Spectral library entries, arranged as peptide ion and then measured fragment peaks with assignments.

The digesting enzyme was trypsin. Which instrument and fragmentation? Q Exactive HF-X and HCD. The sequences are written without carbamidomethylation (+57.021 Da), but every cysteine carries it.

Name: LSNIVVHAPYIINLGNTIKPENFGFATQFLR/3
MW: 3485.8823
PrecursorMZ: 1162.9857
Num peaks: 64
120.082 10 imm. F
129.104 21
129.253 15
129.290 15
175.122 17 y1
209.106 9 internal HA
228.137 12 internal NI
257.129 17
300.942 28
315.170 32 b3
356.197 21
400.264 23
414.240 17 internal SNIV
428.256 33 b4
469.283 11
499.328 11 a5
510.298 11 b5-NH3
513.308 12
527.326 36 b5
598.330 14
609.370 11 b6-NH3
626.398 22 b6
689.330 9
699.371 9
718.416 9
735.453 15
763.459 43 b7
777.919 19 y13++
798.441 13
818.366 20
834.492 77 b8
901.502 11 b17-H2O++
902.010 15 b17-NH3++
910.522 16 b17++
931.453 23
939.520 10 y8
954.857 17
1030.525 26
1039.577 10
1085.559 10
1086.578 9 y9
1143.615 23
1145.579 9
1156.978 10 precursor-H2O+++
1164.610 10
1200.621 9 y10
1207.696 16 b11
1208.676 11
1242.679 16
1261.559 12
1318.701 10 y23-NH3++
1320.764 9 b12
1327.220 85 y23++
1362.755 37 y24++
1363.239 74
1426.728 100 y12
1431.270 57 y25++
1480.804 26 y26++
1529.803 38
1530.335 13 y27++
1530.829 31 y27++ iso1
1554.827 18 y13
1628.864 16
1858.967 14
Confidence: 0.99

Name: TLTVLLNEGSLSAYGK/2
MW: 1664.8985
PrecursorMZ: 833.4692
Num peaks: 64
110.073 24
120.083 32
129.104 21 y1-H2O
136.078 15 imm. Y
143.120 11
147.115 21 y1
158.094 13
173.131 27 internal TV-CO
175.121 13
186.090 13
187.147 95 a2
197.132 11 b2-H2O
199.183 31 internal LL-CO
200.142 12 internal LN-CO
201.126 43 internal TV
204.137 47 y2
215.142 87 b2
227.106 12
227.179 18 internal LL
228.137 26 internal LN
229.120 12
230.080 12
234.126 11
248.163 12
296.201 16 internal LTV-H2O
298.180 89 b3-H2O
310.216 12
314.212 26 internal LTV
316.191 59 b3
333.161 11
345.107 19
367.202 38 y3
369.256 17
397.250 91 b4-H2O
415.261 28 b4
438.242 23 y4
458.191 13
465.288 16
474.262 54
475.265 66
492.324 20
500.353 11 a5
510.335 39 b5-H2O
525.273 39 y5
528.346 24 b5
596.307 15
605.308 19
623.419 15 b6-H2O
638.360 13 y6
639.347 11
725.397 12 y7
782.416 55 y8
911.458 35 y9
937.500 11
994.524 11
1025.503 100 y10
1108.569 12
1138.589 82 y11
1191.603 11
1209.613 12
1251.676 57 y12
1335.586 12
1350.748 17 y13
1451.794 16 y14
Confidence: 0.99

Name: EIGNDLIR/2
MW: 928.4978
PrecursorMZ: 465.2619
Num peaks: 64
102.057 4 a1
110.073 3
120.083 33
127.052 8
129.068 19
129.104 16
130.088 5
136.077 7
147.115 12
158.094 4 y1-NH3
170.120 3
172.074 8 internal GN
175.121 42 y1
183.115 6
197.131 91
200.142 6
201.127 7 internal DL-CO
211.110 4
215.142 67 a2
225.126 23 b2-H2O
228.137 15
229.121 9 internal DL
235.110 4
243.137 4 b2
244.169 5
249.102 5
260.199 7
270.075 4
271.179 4 y2-NH3
287.103 6 internal GND
288.207 27 y2
298.142 3
300.930 7
340.155 3
344.198 9 y6++
345.180 7
351.170 10
355.164 7
362.204 3
375.238 3
383.161 4
400.188 4 internal IGND
401.293 24 y3
443.266 4
444.251 3
462.274 11
494.194 8
501.309 17
511.223 9 b5-H2O
516.321 32 y4
540.289 4
590.334 16
613.340 3 y5-NH3
630.366 10 y5
652.347 4
670.361 28 y6-NH3
687.387 100 y6
701.427 12
703.421 16
705.364 4
716.329 3
800.455 4
816.456 13
817.462 14
Confidence: 0.99

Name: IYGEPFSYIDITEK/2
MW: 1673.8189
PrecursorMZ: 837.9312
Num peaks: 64
102.057 7 imm. E
120.083 17 imm. F
129.104 8 y1-H2O
136.077 56 imm. Y
147.115 8 y1
183.152 8
186.090 14
187.074 7 internal GE
211.147 12
215.142 8 internal IT
217.137 13 internal PF-CO
221.095 14 internal YG
227.106 10 internal EP
245.132 10 internal PF
249.163 100 a2
251.153 6
258.157 6
269.130 9
270.111 11
277.158 56 b2
287.138 18
300.935 14
322.157 14
324.233 6
334.180 48 b3
350.139 27 internal YGE
367.167 7
377.209 13 y3
435.229 19 a4
452.256 8
453.276 9
463.225 14 b4
480.251 10
490.295 13 y4
593.347 6
605.321 17 y5
606.819 27 y10++
608.316 7 internal PFSYI
694.866 10
718.407 11 y6
723.345 16 internal PFSYID
724.303 17
759.372 7
796.930 10
823.372 17
828.932 12
872.451 7
881.469 12 y7
936.455 14
937.471 6
957.448 8 b8
968.506 24 y8
981.536 6
1001.499 13
1065.501 26
1114.586 8
1115.580 13 y9
1121.639 10
1178.591 13
1212.631 97 y10
1324.728 11
1388.729 17
1389.715 8
1398.695 31 y12
Confidence: 0.99